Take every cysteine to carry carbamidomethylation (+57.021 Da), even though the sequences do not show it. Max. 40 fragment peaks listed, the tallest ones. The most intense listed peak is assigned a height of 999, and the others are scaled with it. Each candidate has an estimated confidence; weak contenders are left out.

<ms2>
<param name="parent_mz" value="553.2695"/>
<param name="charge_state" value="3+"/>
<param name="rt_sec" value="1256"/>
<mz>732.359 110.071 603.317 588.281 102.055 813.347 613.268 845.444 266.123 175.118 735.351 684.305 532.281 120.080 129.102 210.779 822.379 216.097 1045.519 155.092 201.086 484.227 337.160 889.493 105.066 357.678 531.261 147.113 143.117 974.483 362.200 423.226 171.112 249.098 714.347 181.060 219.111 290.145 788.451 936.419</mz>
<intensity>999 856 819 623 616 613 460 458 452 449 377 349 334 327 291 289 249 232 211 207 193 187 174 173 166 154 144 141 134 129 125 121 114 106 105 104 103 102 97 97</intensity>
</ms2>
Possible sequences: {"HQAFEAEIEANKDR": "near certain"}
Formula: C70H108N22O25 | Theoretical neutral mass: 1656.7856 Da | Share of listed intensity explained: 70% | Bonds covered: 11 of 13 | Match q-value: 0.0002 | Stretches of unproven order: H1-Q2, N11-K12
Fragment assignments:
imm. E 102.055
imm. H 110.071
imm. F 120.080
y1+ 175.118
EA internal 201.086
AF internal 219.111
b2-NH3+ 249.098
b2+ 266.123
y2+ 290.145
b3+ 337.160
y6-H2O++ 357.678
y7++ 423.226
b4+ 484.227
y4+ 532.281
y5+ 603.317
b5+ 613.268
b6+ 684.305
y6-H2O+ 714.347
y6+ 732.359
b7+ 813.347
y7+ 845.444
y8+ 974.483
y9+ 1045.519

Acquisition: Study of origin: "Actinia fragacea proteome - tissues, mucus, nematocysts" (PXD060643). Sample source (organism): Actinia fragacea. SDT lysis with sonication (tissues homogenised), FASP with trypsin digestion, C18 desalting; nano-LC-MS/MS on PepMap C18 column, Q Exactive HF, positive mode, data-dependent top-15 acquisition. Sample conditions: extract: SDT buffer protein extract, trypsin digest. For digestion, trypsin was used. Which instrument? Q Exactive HF.